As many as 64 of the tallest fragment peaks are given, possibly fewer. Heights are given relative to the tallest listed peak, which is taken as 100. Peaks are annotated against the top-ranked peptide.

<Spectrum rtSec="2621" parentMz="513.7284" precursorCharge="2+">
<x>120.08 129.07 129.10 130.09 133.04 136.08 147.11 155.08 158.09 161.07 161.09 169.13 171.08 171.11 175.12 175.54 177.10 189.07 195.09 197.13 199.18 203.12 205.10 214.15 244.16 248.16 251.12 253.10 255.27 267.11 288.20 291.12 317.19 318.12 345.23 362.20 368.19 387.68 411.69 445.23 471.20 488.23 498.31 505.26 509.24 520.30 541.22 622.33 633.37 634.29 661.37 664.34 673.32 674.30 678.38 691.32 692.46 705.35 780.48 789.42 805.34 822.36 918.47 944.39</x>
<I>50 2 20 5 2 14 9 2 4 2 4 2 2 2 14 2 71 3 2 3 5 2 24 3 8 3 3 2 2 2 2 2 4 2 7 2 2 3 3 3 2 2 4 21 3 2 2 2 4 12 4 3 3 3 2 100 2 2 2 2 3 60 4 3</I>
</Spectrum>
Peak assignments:
immonium F 120.08
immonium C(cam) 133.04
y1-NH3 158.09
internal-MG-CO 161.07
internal-GL 171.11
y1 175.12
a2 177.10
internal-MG 189.07
b2 205.10
y2 288.20
y3 345.23
y7(2+) 411.69
y4-NH3 488.23
y4 505.26
y5 634.29
y6 691.32
y7-NH3 805.34
y7 822.36
Best match: GFMGEC[Carbamidomethyl]GLR, 99%
Elemental formula: C42H67N13O13S2
Monoisotopic mass: 1025.4423 Da
Mass error: -0.0 ppm
Share of listed intensity explained: 70%
Bond coverage: 7 of 8
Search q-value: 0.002
Neutral mass: 1025.442 Da
Residues the ladder does not order: G1-F2

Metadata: The peptides come from proteins digested with trypsin. Tandem mass spectra were obtained on Q Exactive HF.